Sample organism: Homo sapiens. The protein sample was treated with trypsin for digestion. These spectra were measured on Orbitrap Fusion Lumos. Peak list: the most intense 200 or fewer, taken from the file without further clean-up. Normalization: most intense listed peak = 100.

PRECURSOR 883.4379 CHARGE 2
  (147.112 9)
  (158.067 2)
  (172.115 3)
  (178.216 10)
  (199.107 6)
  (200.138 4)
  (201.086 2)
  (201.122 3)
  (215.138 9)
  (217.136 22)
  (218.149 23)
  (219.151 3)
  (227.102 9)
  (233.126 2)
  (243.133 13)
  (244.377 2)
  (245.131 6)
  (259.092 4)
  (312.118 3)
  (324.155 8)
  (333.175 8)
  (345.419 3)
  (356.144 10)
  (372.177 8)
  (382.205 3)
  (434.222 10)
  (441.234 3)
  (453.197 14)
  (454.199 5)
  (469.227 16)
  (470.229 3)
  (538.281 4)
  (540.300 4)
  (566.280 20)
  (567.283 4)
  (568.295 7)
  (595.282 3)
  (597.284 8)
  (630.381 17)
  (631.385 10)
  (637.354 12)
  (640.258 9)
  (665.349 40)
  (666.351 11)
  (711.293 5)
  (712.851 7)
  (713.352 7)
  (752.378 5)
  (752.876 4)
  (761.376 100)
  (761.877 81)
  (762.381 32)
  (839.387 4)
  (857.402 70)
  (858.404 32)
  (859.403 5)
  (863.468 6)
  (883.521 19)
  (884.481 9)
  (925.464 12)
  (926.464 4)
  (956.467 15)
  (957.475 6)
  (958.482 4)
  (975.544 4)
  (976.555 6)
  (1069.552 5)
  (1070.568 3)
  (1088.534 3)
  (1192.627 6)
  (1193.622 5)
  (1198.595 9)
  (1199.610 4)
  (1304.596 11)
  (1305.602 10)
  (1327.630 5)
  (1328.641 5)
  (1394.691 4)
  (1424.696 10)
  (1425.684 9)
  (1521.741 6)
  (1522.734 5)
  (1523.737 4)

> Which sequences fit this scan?
MLPPEELVPYYTDAK
Assignment confidence: 0.99

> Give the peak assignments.
147.112 y1 | 199.107 PE-CO internal | 200.138 y2-H2O | 201.122 y2-NH3 | 215.138 EL-CO internal | 217.136 a2 | 218.149 y2 | 219.151 y2 isotope | 227.102 PE internal | 243.133 EL internal | 245.131 b2 | 259.092 EE internal | 324.155 PPE internal | 333.175 y3 | 356.144 PEE internal | 372.177 EEL internal | 434.222 y4 | 453.197 PPEE internal | 454.199 PPEE internal isotope | 469.227 PEEL internal | 470.229 PEEL internal isotope | 566.280 PPEEL internal | 567.283 PPEEL internal isotope | 568.295 PEELV internal | 597.284 y5 | 640.258 PYYTD internal | 665.349 PPEELV internal | 666.351 PPEELV internal isotope | 711.293 PYYTDA internal | 712.851 y12²⁺ | 713.352 y12²⁺ isotope | 761.376 y13²⁺ | 761.877 y13²⁺ isotope | 762.381 y13²⁺ 2nd isotope | 839.387 y7-H2O | 857.402 y7 | 858.404 y7 isotope | 859.403 y7 2nd isotope | 956.467 y8 | 957.475 y8 isotope | 958.482 y8 2nd isotope | 1069.552 y9 | 1198.595 y10 | 1327.630 y11 | 1328.641 y11 isotope | 1424.696 y12 | 1521.741 y13 | 1522.734 y13 isotope | 1523.737 y13 2nd isotope

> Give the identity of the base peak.
mz=761.376; ion=y13²⁺; description=the last 13 residues (PPEELVPYYTDAK), charge 2+